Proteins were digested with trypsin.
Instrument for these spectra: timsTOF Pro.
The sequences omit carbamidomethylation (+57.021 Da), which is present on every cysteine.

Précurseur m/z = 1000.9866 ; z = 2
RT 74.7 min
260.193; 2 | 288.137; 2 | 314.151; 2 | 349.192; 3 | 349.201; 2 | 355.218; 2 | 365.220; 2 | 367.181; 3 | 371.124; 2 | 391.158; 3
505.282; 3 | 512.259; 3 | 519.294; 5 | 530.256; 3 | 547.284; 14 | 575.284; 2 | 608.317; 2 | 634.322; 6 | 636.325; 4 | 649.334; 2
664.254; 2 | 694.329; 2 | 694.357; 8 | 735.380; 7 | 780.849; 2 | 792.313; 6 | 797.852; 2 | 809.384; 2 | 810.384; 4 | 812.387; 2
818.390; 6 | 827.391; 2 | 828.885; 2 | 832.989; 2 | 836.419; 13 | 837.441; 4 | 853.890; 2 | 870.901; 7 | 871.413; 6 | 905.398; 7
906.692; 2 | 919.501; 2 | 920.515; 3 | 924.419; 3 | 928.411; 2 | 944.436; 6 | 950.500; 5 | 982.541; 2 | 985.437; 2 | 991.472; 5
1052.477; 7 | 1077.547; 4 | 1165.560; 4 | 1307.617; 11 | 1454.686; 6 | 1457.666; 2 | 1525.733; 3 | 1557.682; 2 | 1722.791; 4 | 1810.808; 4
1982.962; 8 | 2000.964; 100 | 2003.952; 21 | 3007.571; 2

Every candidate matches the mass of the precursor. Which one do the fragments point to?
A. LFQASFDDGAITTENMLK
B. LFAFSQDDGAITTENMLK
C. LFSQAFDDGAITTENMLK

C, sequence LFSQAFDDGAITTENMLK. Per candidate, the matched b and y ions number 16 for A, 14 for B and 18 for C.

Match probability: 99%
Fragment assignments: [(260.193, "y2"), (505.282, "y4"), (634.322, "y5"), (735.380, "y6"), (836.419, "y7"), (1077.547, "y10"), (1307.617, "y12"), (1454.686, "y13"), (1525.733, "y14"), (827.391, "y15++"), (870.901, "y16++"), (944.436, "y17++"), (547.284, "b5"), (694.357, "b6"), (809.384, "b7"), (924.419, "b8"), (1052.477, "b10"), (1165.560, "b11"), (818.390, "y15-H2O++"), (1722.791, "y16-H2O"), (530.256, "b5-NH3"), (519.294, "a5"), (2000.964, "prec")]